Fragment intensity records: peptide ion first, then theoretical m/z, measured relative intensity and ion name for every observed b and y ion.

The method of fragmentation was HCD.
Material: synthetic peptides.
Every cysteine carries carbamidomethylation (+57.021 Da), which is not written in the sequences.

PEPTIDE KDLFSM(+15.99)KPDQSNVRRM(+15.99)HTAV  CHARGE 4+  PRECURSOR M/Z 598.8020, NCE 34
• 118.086 / 4 [y1]
• 189.123 / 2 [y2]
• 244.129 / 11 [b2]
• 357.213 / 6 [b3]
• 427.230 / 2 [y4]
• 504.282 / 6 [b4]
• 509.588 / 17 [y13(3+)]
• 552.286 / 6 [y14(3+)]
• 591.314 / 4 [b5]
• 593.809 / 2 [y10(2+)]
• 630.309 / 10 [y16(3+)]
• 657.838 / 26 [y11(2+)]
• 679.332 / 11 [y17(3+)]
• 715.352 / 14 [y12(2+)]
• 717.026 / 7 [y18(3+)]
• 738.349 / 4 [b6]
• 755.369 / 25 [y19(3+)]
• 763.878 / 100 [y13(2+)]
• 827.926 / 8 [y14(2+)]
• 866.444 / 2 [b7]
• 901.443 / 1 [y15(2+)]
• 944.959 / 5 [y16(2+)]
• 1018.494 / 1 [y17(2+)]

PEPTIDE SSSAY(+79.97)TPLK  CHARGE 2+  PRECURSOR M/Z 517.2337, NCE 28
• 147.113 / 9 [y1]
• 175.071 / 32 [b2]
• 260.197 / 1 [y2]
• 262.103 / 2 [b3]
• 357.250 / 25 [y3]
• 386.686 / 6 [y6(2+)]
• 430.202 / 19 [y7(2+)]
• 458.297 / 13 [y4]
• 473.718 / 4 [y8(2+)]
• 701.327 / 50 [y5]
• 772.364 / 49 [y6]
• 859.396 / 100 [y7]
• 946.428 / 5 [y8]

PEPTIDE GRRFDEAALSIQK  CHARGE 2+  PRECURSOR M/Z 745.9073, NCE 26
• 608.825 / 25 [b11(2+)]
• 632.326 / 75 [b5]
• 672.855 / 100 [b12(2+)]
• 859.488 / 75 [y8]

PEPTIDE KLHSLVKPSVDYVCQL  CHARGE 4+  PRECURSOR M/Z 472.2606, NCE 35
• 132.102 / 66 [y1]
• 190.126 / 1 [b3(2+)]
• 242.186 / 10 [b2]
• 260.160 / 6 [y2]
• 379.245 / 21 [b3]
• 402.240 / 15 [b11(3+)]
• 420.191 / 3 [y3]
• 452.292 / 4 [b8(2+)]
• 456.594 / 8 [b12(3+)]
• 466.277 / 9 [b4]
• 495.808 / 2 [b9(2+)]
• 545.343 / 12 [b10(2+)]
• 579.361 / 11 [b5]
• 602.856 / 100 [b11(2+)]
• 678.430 / 39 [b6]
• 684.388 / 82 [b12(2+)]
• 733.922 / 16 [b13(2+)]
• 806.525 / 10 [b7]
• 1089.678 / 2 [b10]

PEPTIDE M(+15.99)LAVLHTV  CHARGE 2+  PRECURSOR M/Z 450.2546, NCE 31
• 110.071 / 98 [imm H]
• 118.086 / 43 [y1]
• 219.134 / 43 [y2]
• 261.127 / 57 [b2]
• 332.164 / 100 [b3]
• 341.191 / 9 [b6(2+)]
• 356.193 / 83 [y3]
• 431.232 / 15 [b4]
• 469.277 / 33 [y4]
• 544.316 / 18 [b5]
• 568.345 / 31 [y5]
• 639.382 / 74 [y6]

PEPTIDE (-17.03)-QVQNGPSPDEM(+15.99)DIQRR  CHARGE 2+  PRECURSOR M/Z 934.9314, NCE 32
• 175.119 / 86 [y1]
• 211.108 / 10 [b2]
• 331.220 / 11 [y2]
• 339.166 / 49 [b3]
• 453.209 / 13 [b4]
• 459.279 / 8 [y3]
• 510.231 / 91 [b5]
• 572.363 / 100 [y4]
• 588.277 / 10 [y9(2+)]
• 687.390 / 10 [y5]
• 694.315 / 11 [b7]
• 708.830 / 14 [y12(2+)]
• 765.852 / 6 [y13(2+)]
• 834.425 / 11 [y6]
• 906.395 / 7 [b9]
• 963.468 / 24 [y7]

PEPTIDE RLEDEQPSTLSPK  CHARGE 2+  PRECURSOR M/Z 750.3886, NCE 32
• 147.113 / 13 [y1]
• 244.166 / 100 [y2]
• 270.192 / 1 [b2]
• 331.198 / 36 [y3]
• 386.185 / 3 [b6(2+)]
• 399.235 / 5 [b3]
• 434.712 / 3 [b7(2+)]
• 444.282 / 4 [y4]
• 478.228 / 2 [b8(2+)]
• 514.262 / 25 [b4]
• 545.329 / 3 [y5]
• 628.810 / 3 [b11(2+)]
• 632.361 / 1 [y6]
• 643.305 / 10 [b5]
• 729.414 / 10 [y7]
• 771.363 / 34 [b6]
• 857.473 / 1 [y8]
• 955.448 / 5 [b8]
• 986.515 / 7 [y9]
• 1056.496 / 12 [b9]
• 1101.542 / 2 [y10]
• 1169.580 / 14 [b10]
• 1256.612 / 40 [b11]

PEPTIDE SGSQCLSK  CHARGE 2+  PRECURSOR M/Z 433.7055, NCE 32
• 145.061 / 97 [b2]
• 147.113 / 61 [y1]
• 232.093 / 16 [b3]
• 234.145 / 100 [y2]
• 347.229 / 35 [y3]
• 360.151 / 9 [b4]
• 361.679 / 13 [y6(2+)]
• 507.260 / 100 [y4]
• 635.318 / 43 [y5]
• 722.350 / 80 [y6]
• 779.372 / 62 [y7]

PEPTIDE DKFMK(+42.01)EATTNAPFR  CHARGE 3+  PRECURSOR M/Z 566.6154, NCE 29
• 175.119 / 13 [y1]
• 210.124 / 16 [y3(2+)]
• 244.129 / 19 [b2]
• 245.642 / 3 [y4(2+)]
• 322.187 / 6 [y2]
• 346.675 / 5 [b5(2+)]
• 391.198 / 7 [b3]
• 411.197 / 7 [b6(2+)]
• 419.240 / 94 [y3]
• 446.715 / 11 [b7(2+)]
• 490.277 / 64 [y4]
• 497.239 / 11 [b8(2+)]
• 522.238 / 13 [b4]
• 604.320 / 100 [y5]
• 640.303 / 4 [b11(2+)]
• 692.344 / 27 [b5]
• 705.368 / 66 [y6]
• 806.416 / 61 [y7]
• 821.386 / 40 [b6]
• 877.453 / 15 [y8]
• 892.423 / 20 [b7]
• 1006.495 / 5 [y9]

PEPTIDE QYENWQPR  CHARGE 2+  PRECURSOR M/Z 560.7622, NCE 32
• 175.119 / 24 [y1]
• 272.172 / 100 [y2]
• 292.129 / 9 [b2]
• 400.230 / 35 [y3]
• 421.172 / 5 [b3]
• 535.215 / 6 [b4]
• 586.310 / 38 [y4]
• 700.353 / 50 [y5]
• 829.395 / 68 [y6]
• 992.458 / 15 [y7]

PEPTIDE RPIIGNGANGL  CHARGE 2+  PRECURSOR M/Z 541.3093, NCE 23
• 132.102 / 24 [y1]
• 189.123 / 56 [y2]
• 254.161 / 8 [b2]
• 303.166 / 39 [y3]
• 354.711 / 9 [b7(2+)]
• 367.245 / 27 [b3]
• 390.230 / 12 [b8(2+)]
• 431.225 / 4 [y5]
• 447.251 / 36 [b9(2+)]
• 475.762 / 100 [b10(2+)]
• 480.329 / 44 [b4]
• 537.351 / 8 [b5]
• 602.289 / 12 [y7]
• 651.394 / 25 [b6]
• 708.415 / 27 [b7]
• 715.373 / 9 [y8]
• 779.452 / 80 [b8]
• 893.495 / 64 [b9]
• 950.517 / 28 [b10]

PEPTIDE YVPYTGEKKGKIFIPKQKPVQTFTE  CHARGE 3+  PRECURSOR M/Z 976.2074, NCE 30
• 148.060 / 9 [y1]
• 249.108 / 36 [y2]
• 263.139 / 48 [b2]
• 360.192 / 3 [b3]
• 396.177 / 9 [y3]
• 497.224 / 3 [y4]
• 651.856 / 36 [y11(2+)]
• 812.958 / 15 [b14(2+)]
• 821.404 / 27 [y7]
• 949.499 / 12 [y8]
• 989.562 / 12 [b17(2+)]
• 995.080 / 3 [y17(2+)]
• 1053.609 / 6 [b18(2+)]
• 1059.128 / 6 [y18(2+)]
• 1077.557 / 6 [y9]
• 1151.670 / 3 [b20(2+)]
• 1152.160 / 21 [y20(2+)]
• 1202.684 / 15 [y21(2+)]
• 1205.652 / 6 [y10]
• 1215.699 / 6 [b21(2+)]
• 1284.215 / 6 [y22(2+)]
• 1302.705 / 100 [y11]
• 1332.742 / 79 [y23(2+)]
• 1415.789 / 6 [y12]
• 1562.858 / 9 [y13]

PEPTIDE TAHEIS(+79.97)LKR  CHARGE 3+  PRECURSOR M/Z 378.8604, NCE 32
• 173.092 / 32 [b2]
• 175.119 / 100 [y1]
• 208.653 / 9 [y3(2+)]
• 303.214 / 76 [y2]
• 310.151 / 30 [b3]
• 416.298 / 10 [y3]
• 439.194 / 22 [b4]
• 552.278 / 3 [b5]

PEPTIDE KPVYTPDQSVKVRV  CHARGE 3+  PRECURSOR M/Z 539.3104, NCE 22
• 226.155 / 13 [b2]
• 300.713 / 3 [y5(2+)]
• 325.223 / 9 [b3]
• 344.229 / 6 [y6(2+)]
• 373.256 / 7 [y3]
• 408.259 / 58 [y7(2+)]
• 465.240 / 3 [b8(2+)]
• 488.287 / 4 [b4]
• 501.351 / 10 [y4]
• 508.756 / 3 [b9(2+)]
• 514.298 / 13 [y9(2+)]
• 564.822 / 16 [y10(2+)]
• 589.334 / 4 [b5]
• 600.419 / 4 [y5]
• 646.354 / 33 [y11(2+)]
• 687.451 / 4 [y6]
• 695.888 / 37 [y12(2+)]
• 744.414 / 100 [y13(2+)]
• 801.414 / 21 [b7]
• 1016.505 / 1 [b9]
• 1027.589 / 4 [y9]
• 1115.573 / 1 [b10]